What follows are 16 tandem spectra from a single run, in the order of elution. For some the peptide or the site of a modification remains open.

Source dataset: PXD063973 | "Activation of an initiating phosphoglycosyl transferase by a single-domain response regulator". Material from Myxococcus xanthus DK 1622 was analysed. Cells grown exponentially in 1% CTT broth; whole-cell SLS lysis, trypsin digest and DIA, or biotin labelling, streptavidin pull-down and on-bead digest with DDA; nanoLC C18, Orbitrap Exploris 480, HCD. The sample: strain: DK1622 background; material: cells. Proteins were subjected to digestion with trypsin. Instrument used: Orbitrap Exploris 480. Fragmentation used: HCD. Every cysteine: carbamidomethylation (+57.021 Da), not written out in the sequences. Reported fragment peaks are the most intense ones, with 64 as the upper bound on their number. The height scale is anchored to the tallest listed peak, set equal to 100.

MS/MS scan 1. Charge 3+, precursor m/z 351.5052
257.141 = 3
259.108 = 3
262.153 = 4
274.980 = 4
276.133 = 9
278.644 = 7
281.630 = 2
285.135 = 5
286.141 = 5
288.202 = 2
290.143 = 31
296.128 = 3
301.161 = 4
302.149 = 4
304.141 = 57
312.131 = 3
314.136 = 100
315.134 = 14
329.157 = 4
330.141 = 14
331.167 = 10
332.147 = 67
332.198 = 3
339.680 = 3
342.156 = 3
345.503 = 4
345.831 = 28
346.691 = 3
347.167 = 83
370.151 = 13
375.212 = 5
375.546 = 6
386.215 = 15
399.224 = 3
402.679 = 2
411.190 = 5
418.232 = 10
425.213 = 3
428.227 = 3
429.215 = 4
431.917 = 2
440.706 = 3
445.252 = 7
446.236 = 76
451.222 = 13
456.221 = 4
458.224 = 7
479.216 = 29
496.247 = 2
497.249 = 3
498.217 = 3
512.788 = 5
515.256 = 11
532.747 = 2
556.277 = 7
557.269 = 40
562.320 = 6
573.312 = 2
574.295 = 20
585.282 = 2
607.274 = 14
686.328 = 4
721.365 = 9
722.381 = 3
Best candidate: no reliable match
Measured neutral mass: 1051.494 Da

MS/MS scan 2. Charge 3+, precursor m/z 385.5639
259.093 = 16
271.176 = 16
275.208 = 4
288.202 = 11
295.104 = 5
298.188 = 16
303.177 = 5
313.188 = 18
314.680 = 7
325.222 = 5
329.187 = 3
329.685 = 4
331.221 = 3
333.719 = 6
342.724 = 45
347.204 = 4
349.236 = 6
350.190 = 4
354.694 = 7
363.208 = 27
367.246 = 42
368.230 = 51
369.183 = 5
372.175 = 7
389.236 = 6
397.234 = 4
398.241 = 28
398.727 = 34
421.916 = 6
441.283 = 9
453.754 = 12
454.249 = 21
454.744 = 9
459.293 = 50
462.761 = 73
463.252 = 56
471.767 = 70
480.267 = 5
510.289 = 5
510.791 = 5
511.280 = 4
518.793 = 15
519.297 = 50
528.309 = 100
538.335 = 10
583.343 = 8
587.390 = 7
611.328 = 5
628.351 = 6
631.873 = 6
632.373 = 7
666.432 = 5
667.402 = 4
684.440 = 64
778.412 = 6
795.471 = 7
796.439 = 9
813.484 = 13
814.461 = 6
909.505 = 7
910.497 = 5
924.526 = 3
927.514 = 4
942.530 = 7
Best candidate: no peptide assigned
Measured neutral mass: 1153.670 Da

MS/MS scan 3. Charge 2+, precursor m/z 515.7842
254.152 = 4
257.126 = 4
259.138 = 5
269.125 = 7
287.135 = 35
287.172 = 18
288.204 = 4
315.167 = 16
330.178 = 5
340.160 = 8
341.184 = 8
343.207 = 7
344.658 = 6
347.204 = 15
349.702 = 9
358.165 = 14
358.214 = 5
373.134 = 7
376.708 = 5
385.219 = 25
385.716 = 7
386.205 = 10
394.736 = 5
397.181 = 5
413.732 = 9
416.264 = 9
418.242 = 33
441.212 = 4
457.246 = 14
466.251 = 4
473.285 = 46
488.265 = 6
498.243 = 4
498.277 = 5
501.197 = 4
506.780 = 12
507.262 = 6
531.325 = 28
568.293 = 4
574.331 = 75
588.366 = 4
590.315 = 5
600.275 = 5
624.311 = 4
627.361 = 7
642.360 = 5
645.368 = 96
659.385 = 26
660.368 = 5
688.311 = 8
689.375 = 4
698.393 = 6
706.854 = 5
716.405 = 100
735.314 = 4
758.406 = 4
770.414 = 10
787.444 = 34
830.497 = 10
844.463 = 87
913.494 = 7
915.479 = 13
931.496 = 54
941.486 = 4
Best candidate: VSGAAATGGALR (confidence 99%)
Modified residues: none | Theoretical neutral mass: 1029.5567 Da | Mass error: -2.8 ppm | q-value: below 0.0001 | Organism: Myxococcus xanthus | Measured neutral mass: 1029.554 Da | Order not shown by the fragments: G9-A10, L11-R12
Labelled peaks: 288.204 -> y2; 416.264 -> y4; 473.285 -> y5; 574.331 -> y6; 645.368 -> y7; 716.405 -> y8; 787.444 -> y9; 844.463 -> y10; 931.496 -> y11; 466.251 -> y11 2+; 315.167 -> b4; 386.205 -> b5; 457.246 -> b6; 627.361 -> y7-H2O; 698.393 -> y8-H2O; 349.702 -> y8-H2O 2+; 770.414 -> y9-NH3; 385.219 -> y9-H2O 2+; 385.716 -> y9-NH3 2+; 413.732 -> y10-H2O 2+; 913.494 -> y11-H2O; 287.172 -> a4; 506.780 -> prec-H2O 2+; 287.135 -> internal SGAA

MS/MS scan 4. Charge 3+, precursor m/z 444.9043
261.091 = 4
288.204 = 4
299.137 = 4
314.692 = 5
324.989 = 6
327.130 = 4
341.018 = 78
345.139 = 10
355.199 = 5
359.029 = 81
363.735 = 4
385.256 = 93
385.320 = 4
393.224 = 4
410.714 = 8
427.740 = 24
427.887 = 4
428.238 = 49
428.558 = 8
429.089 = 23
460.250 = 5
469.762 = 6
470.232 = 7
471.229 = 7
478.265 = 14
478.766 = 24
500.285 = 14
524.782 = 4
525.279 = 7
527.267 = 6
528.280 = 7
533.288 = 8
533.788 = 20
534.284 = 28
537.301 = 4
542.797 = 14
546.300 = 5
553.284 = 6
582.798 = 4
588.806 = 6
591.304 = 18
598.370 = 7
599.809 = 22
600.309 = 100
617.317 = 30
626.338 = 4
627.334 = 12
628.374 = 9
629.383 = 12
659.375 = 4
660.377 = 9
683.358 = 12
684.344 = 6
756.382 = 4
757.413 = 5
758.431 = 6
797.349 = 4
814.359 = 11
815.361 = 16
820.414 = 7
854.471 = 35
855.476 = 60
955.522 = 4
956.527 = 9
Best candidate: VGAWVHHSGLNR (confidence 90%)
Modified residues: none | Theoretical neutral mass: 1331.6847 Da | Mass error: +4.8 ppm | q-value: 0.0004 | Organism: Myxococcus xanthus | Measured neutral mass: 1331.691 Da | Order not shown by the fragments: S8-R12
Labelled peaks: 546.300 -> y5; 683.358 -> y6; 820.414 -> y7; 410.714 -> y7 2+; 460.250 -> y8 2+; 553.284 -> y9 2+; 588.806 -> y10 2+; 617.317 -> y11 2+; 528.280 -> y5-H2O
Another precursor seems to contribute: MDQTPEKDPLR (3+), giving 288.204 -> y2; 385.256 -> y3; 500.285 -> y4; 628.374 -> y5; 854.471 -> y7; 955.522 -> y8

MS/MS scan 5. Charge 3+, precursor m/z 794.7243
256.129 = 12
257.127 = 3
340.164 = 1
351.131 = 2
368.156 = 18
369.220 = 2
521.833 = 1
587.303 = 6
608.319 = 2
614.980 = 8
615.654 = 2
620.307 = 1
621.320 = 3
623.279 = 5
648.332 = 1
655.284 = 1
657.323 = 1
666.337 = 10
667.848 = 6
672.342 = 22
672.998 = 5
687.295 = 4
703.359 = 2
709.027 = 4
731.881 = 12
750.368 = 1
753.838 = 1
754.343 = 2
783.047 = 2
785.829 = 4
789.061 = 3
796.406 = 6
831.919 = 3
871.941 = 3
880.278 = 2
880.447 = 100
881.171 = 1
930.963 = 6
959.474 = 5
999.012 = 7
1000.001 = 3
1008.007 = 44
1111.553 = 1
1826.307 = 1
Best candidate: [Gln->pyro-Glu]-QQQPGTPAEGAPQQEQAQRPPR (confidence 90%)
Modified residues: cyclisation to pyroglutamate on the N-terminus | Theoretical neutral mass: 2381.1472 Da | Mass error: +1.6 ppm | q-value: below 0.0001 | Organism: Myxococcus xanthus | Measured neutral mass: 2381.151 Da | Order not shown by the fragments: Q1-Q3, P12-R19, P20-R22
Labelled peaks: 369.220 -> y3; 667.848 -> y11 2+; 703.359 -> y12 2+; 731.881 -> y13 2+; 796.406 -> y14 2+; 831.919 -> y15 2+; 880.447 -> y16 2+; 930.963 -> y17 2+; 959.474 -> y18 2+; 1008.007 -> y19 2+; 672.342 -> y19 3+; 368.156 -> b3; 623.279 -> b6; 871.941 -> y16-NH3 2+; 999.012 -> y19-H2O 2+; 351.131 -> b3-NH3; 340.164 -> a3; 256.129 -> internal PGT

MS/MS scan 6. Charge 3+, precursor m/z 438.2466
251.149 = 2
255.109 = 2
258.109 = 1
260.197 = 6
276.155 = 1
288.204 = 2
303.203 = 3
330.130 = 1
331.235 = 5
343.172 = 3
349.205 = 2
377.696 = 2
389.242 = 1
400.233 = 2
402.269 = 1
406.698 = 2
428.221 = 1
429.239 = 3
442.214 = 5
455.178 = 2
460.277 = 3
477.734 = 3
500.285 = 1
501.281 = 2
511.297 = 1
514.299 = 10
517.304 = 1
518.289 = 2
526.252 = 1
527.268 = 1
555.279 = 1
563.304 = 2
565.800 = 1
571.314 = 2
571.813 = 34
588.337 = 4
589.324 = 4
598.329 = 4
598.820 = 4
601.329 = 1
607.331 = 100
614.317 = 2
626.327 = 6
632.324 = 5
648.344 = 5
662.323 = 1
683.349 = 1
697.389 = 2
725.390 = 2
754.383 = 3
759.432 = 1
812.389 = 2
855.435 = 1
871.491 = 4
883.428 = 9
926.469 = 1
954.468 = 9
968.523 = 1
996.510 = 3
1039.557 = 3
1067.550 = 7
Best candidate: VADRPSVQEALK (confidence 99%)
Modified residues: none | Theoretical neutral mass: 1311.7147 Da | Mass error: +2.5 ppm | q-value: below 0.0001 | Organism: Myxococcus xanthus | Measured neutral mass: 1311.718 Da | Order not shown by the fragments: P5-S6, L11-K12
Labelled peaks: 260.197 -> y2; 331.235 -> y3; 460.277 -> y4; 588.337 -> y5; 871.491 -> y8; 514.299 -> y9 2+; 571.813 -> y10 2+; 607.331 -> y11 2+; 626.327 -> b6; 725.390 -> b7; 527.268 -> b10 2+; 571.314 -> y5-NH3; 563.304 -> y10-NH3 2+; 598.329 -> y11-H2O 2+; 598.820 -> y11-NH3 2+; 258.109 -> internal QE; 343.172 -> internal ADR

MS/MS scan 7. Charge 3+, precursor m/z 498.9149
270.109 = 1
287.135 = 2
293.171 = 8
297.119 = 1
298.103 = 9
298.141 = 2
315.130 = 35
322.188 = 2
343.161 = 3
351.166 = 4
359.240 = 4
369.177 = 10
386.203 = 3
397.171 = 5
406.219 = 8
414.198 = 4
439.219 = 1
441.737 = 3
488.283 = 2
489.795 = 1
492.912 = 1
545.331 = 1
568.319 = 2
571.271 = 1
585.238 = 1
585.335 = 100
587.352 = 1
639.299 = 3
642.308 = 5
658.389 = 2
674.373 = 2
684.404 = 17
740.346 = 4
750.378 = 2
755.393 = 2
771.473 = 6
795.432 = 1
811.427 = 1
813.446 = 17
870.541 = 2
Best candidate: KPDTEALTAEYEK (confidence 90%)
Modified residues: none | Theoretical neutral mass: 1493.7250 Da | Mass error: -1.4 ppm | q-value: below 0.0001 | Organism: Myxococcus xanthus | Measured neutral mass: 1493.723 Da | Order not shown by the fragments: K1-E5, A9-E10, Y11-K13
Labelled peaks: 439.219 -> y3; 639.299 -> y5; 740.346 -> y6; 571.271 -> b5; 642.308 -> b6; 755.393 -> b7; 492.912 -> prec-H2O 3+
Another precursor seems to contribute: ANEVPEAIR (2+), giving 315.130 -> b3; 359.240 -> y3; 414.198 -> b4; 488.283 -> y4; 585.335 -> y5; 684.404 -> y6; 813.446 -> y7

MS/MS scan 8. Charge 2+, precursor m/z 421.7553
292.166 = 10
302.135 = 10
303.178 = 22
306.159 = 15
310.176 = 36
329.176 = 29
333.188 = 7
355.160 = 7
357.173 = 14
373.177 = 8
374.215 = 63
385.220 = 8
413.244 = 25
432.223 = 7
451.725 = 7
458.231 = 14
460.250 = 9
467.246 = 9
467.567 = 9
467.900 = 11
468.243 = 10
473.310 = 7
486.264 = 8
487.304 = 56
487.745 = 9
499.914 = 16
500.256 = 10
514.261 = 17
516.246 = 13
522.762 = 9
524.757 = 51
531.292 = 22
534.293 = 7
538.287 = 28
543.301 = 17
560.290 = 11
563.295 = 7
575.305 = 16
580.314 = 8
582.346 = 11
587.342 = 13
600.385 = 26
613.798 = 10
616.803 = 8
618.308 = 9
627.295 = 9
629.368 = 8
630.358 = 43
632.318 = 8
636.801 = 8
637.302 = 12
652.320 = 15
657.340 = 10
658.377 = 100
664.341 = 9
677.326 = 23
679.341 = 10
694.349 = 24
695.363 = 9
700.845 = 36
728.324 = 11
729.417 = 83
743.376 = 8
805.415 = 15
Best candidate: none found
Measured neutral mass: 841.496 Da

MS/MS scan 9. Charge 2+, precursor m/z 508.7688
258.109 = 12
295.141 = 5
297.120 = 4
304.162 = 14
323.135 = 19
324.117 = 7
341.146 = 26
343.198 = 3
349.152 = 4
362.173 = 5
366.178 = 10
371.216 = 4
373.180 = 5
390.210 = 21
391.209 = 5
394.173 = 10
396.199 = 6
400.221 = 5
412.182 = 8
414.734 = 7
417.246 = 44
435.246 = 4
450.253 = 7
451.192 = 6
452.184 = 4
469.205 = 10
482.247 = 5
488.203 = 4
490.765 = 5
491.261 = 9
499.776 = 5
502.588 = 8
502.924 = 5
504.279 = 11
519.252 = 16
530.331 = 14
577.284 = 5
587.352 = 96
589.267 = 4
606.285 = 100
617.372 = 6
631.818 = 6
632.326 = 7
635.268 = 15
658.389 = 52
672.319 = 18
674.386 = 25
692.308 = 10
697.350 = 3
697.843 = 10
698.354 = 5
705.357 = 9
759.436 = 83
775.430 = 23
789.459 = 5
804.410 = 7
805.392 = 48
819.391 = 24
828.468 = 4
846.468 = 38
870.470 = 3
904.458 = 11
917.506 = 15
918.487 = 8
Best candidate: EQTAGILER (confidence 90%)
Modified residues: none | Theoretical neutral mass: 1015.5298 Da | Mass error: -6.7 ppm | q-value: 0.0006 | Organism: Myxococcus xanthus | Measured neutral mass: 1015.523 Da | Order not shown by the fragments: E1-Q2, E8-R9
Labelled peaks: 304.162 -> y2; 417.246 -> y3; 530.331 -> y4; 587.352 -> y5; 658.389 -> y6; 759.436 -> y7; 258.109 -> b2; 400.221 -> y3-NH3; 371.216 -> y7-H2O 2+; 870.470 -> y8-NH3; 435.246 -> y8-H2O 2+; 341.146 -> b3-H2O; 412.182 -> b4-H2O; 469.205 -> b5-H2O
Another precursor seems to contribute: VAATGLTVER (2+), giving 343.198 -> b4; 504.279 -> y4; 674.386 -> y6; 775.430 -> y7; 846.468 -> y8; 917.506 -> y9

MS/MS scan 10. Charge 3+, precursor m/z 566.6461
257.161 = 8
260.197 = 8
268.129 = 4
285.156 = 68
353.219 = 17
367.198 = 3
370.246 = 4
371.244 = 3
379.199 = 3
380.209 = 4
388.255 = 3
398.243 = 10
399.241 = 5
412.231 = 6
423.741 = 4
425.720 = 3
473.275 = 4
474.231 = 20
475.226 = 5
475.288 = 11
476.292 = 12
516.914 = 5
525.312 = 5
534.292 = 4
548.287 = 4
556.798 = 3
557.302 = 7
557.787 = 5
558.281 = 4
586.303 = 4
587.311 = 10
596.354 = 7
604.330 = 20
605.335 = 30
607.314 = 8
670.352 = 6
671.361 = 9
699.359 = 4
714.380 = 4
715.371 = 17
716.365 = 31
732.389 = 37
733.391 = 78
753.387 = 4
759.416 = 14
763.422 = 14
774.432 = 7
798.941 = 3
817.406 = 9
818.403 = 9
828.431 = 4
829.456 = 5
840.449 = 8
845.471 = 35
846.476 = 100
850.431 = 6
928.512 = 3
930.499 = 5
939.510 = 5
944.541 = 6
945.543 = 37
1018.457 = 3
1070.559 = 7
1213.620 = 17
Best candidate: TAALKPEEVYALHQK (confidence 90%)
Modified residues: none | Theoretical neutral mass: 1696.9148 Da | Mass error: +1.0 ppm | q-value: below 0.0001 | Organism: Myxococcus xanthus | Measured neutral mass: 1696.916 Da | Order not shown by the fragments: A3-L4, P6-E8, H13-K15
Labelled peaks: 412.231 -> y3; 525.312 -> y4; 596.354 -> y5; 759.416 -> y6; 380.209 -> y6 2+; 1213.620 -> y10; 607.314 -> y10 2+; 671.361 -> y11 2+; 763.422 -> y13 2+; 798.941 -> y14 2+; 840.449 -> b8; 939.510 -> b9; 587.311 -> b11 2+; 257.161 -> y2-H2O
Another precursor seems to contribute: ANVLQESQLK (2+), giving 260.197 -> y2; 285.156 -> b3; 388.255 -> y3; 475.288 -> y4; 604.330 -> y5; 732.389 -> y6; 845.471 -> y7; 944.541 -> y8

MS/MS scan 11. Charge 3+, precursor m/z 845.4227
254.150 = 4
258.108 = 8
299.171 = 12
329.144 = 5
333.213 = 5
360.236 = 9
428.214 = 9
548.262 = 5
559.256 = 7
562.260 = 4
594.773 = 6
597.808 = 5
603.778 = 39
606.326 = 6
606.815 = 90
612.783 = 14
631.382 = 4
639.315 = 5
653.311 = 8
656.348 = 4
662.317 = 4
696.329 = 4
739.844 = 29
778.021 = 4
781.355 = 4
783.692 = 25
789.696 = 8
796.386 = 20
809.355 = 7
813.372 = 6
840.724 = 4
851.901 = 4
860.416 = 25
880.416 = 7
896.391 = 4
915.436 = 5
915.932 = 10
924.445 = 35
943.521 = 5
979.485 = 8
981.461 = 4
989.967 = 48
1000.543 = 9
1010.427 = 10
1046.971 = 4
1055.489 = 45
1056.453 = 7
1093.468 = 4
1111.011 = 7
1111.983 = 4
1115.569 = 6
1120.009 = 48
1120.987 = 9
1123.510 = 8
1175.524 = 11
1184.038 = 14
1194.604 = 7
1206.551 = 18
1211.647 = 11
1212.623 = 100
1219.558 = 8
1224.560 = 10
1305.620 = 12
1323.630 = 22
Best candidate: GSAVNHDGASGGLTVPNGPSQQAVVSK (confidence 90%)
Modified residues: none | Theoretical neutral mass: 2533.2521 Da | Mass error: -2.3 ppm | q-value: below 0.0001 | Organism: Myxococcus xanthus | Measured neutral mass: 2533.246 Da | Order not shown by the fragments: G1-A9, P16-N17, P19-Q21, Q22-V24, V25-K27
Labelled peaks: 333.213 -> y3; 631.382 -> y6; 943.521 -> y9; 1000.543 -> y10; 1211.647 -> y12; 606.326 -> y12 2+; 809.355 -> b9; 896.391 -> b10; 1010.427 -> b12; 1123.510 -> b13; 562.260 -> b13 2+; 1224.560 -> b14; 612.783 -> b14 2+; 1323.630 -> b15; 662.317 -> b15 2+; 796.386 -> b18 2+; 597.808 -> y12-NH3 2+; 548.262 -> b6-H2O; 1206.551 -> b14-H2O; 603.778 -> b14-H2O 2+; 1305.620 -> b15-H2O; 653.311 -> b15-H2O 2+; 781.355 -> a9
Another precursor seems to contribute: VAQEMMQQISQEETTGDRDGKR (3+), giving 299.171 -> b3; 360.236 -> y3; 428.214 -> b4; 559.256 -> b5

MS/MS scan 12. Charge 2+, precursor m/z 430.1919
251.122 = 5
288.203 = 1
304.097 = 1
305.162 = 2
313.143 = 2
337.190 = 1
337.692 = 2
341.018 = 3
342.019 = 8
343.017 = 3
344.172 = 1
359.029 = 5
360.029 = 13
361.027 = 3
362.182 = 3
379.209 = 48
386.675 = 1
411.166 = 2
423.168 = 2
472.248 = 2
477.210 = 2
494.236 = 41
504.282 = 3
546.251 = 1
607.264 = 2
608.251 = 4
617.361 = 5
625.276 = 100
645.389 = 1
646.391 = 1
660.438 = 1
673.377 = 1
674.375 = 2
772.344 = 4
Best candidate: SFMDGFR (confidence 99%)
Modified residues: none | Theoretical neutral mass: 858.3694 Da | Mass error: -0.2 ppm | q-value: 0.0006 | Organism: Myxococcus xanthus | Measured neutral mass: 858.369 Da | Order not shown by the fragments: G5-R7
Labelled peaks: 379.209 -> y3; 494.236 -> y4; 625.276 -> y5; 313.143 -> y5 2+; 772.344 -> y6; 386.675 -> y6 2+; 305.162 -> y2-NH3; 362.182 -> y3-NH3; 477.210 -> y4-NH3; 607.264 -> y5-H2O; 608.251 -> y5-NH3; 304.097 -> internal MDG

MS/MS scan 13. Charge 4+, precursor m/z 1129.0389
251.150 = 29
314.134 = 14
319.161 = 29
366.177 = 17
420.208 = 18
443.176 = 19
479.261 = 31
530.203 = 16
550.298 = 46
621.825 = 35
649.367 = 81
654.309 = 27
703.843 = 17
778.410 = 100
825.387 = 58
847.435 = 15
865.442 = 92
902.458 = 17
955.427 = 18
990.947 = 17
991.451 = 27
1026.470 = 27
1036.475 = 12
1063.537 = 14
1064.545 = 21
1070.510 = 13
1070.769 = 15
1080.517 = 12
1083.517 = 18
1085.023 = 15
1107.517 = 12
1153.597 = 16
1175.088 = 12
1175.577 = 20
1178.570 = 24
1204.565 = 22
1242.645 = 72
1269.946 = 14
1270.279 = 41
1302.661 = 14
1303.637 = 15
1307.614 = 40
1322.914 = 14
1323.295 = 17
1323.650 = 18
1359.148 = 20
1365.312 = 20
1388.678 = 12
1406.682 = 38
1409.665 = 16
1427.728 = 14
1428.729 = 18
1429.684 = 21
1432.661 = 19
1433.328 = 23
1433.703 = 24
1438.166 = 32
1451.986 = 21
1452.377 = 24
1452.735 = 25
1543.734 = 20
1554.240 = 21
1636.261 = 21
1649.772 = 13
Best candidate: unassigned
Measured neutral mass: 4512.126 Da

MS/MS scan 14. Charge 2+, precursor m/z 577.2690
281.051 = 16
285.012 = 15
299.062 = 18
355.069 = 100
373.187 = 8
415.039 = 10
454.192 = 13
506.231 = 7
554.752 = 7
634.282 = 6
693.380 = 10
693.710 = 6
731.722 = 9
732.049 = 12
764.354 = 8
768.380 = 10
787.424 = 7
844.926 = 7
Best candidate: AVYGDAAMEAR (confidence 45%)
Measured neutral mass: 1152.523 Da
Labelled peaks: 506.231 -> b5; 373.187 -> b4-H2O

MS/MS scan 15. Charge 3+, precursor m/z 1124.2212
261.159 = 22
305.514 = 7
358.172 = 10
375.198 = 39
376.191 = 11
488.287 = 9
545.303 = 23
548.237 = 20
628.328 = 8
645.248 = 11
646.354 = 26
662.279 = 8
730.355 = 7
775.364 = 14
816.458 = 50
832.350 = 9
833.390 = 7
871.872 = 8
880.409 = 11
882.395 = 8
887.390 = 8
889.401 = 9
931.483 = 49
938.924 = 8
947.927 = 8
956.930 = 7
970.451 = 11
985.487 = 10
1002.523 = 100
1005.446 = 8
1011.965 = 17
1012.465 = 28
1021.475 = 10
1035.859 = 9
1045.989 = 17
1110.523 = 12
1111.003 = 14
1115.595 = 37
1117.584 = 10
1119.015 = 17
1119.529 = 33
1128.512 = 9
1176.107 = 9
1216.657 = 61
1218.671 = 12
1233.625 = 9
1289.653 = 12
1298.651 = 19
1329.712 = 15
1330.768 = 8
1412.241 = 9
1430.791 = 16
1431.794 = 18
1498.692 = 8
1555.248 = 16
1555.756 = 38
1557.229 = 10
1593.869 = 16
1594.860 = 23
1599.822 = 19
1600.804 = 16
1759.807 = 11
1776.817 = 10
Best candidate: no confident match
Measured neutral mass: 3369.642 Da
Some peaks fit a peptide that may have been co-isolated: FLDGDNIETQYHETIYTLTIADGLTGINNK (3+), giving 261.159 -> b2; 375.198 -> y3; 545.303 -> y5; 548.237 -> b5; 646.354 -> y6; 662.279 -> b6; 775.364 -> b7; 816.458 -> y8; 931.483 -> y9; 1002.523 -> y10; 1005.446 -> b9; 1216.657 -> y12; 1430.791 -> y14; 1776.817 -> b15

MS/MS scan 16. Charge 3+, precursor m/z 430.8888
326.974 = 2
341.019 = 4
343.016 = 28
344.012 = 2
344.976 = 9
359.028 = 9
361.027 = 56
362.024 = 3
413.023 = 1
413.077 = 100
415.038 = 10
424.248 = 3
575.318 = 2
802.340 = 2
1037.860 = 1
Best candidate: no confident match
Measured neutral mass: 1289.645 Da